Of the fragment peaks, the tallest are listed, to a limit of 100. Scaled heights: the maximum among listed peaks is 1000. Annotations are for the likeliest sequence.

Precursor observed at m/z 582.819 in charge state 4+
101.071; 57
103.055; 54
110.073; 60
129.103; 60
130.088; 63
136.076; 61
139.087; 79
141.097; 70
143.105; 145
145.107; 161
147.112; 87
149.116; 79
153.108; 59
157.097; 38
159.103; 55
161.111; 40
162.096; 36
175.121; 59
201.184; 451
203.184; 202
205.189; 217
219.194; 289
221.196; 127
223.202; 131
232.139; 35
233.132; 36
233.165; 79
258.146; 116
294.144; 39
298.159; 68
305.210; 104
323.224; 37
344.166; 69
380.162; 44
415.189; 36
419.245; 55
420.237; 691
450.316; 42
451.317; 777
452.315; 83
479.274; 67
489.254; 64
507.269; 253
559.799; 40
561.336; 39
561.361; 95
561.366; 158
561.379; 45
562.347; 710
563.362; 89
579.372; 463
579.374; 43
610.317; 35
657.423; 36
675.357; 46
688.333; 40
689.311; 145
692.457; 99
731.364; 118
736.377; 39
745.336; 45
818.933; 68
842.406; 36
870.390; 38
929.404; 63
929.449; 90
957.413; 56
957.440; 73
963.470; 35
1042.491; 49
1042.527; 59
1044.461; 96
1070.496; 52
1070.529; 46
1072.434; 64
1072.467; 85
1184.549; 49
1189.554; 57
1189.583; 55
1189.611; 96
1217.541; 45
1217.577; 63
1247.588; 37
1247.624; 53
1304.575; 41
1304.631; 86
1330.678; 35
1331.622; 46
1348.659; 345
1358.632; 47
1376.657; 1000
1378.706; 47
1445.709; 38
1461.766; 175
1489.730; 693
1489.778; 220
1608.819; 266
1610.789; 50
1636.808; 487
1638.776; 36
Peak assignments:
- y1, 451.317
- y2, 579.374
- y3, 692.457
- b1, 420.237
- b2, 507.269
- b8, 1247.624
- b9, 1376.657
- b10, 1489.730
- b11, 1636.808
- y2-H2O, 561.366
- y2-NH3, 562.347
- b2-H2O, 489.254
- b9-H2O, 1358.632
- a2, 479.274
- a9, 1348.659
- a11, 1608.819
- int. ERE, 415.189
- imm(Q), 101.071
- whole tag, 305.210
Proposed peptides:
#1 (itraq8)-DSPTQEREELFIQK(itraq8) (0.99)
Modified residues: an iTRAQ 8-plex tag on the N-terminus and an iTRAQ 8-plex tag on K14; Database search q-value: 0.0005; Protein: Serine/threonine-protein phosphatase 2A 56 kDa regulatory subunit (PPP2R5D, A0ABI8AGV4)

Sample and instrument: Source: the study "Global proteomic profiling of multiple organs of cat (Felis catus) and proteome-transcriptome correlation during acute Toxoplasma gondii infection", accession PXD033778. Species of origin: Felis catus. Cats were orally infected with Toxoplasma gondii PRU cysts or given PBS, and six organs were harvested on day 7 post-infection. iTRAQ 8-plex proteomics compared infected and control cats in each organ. Experimental condition: time: 7 days post-infection. Enzyme used for proteolysis: trypsin. The mass spectrometer used for acquisition was TripleTOF 5600.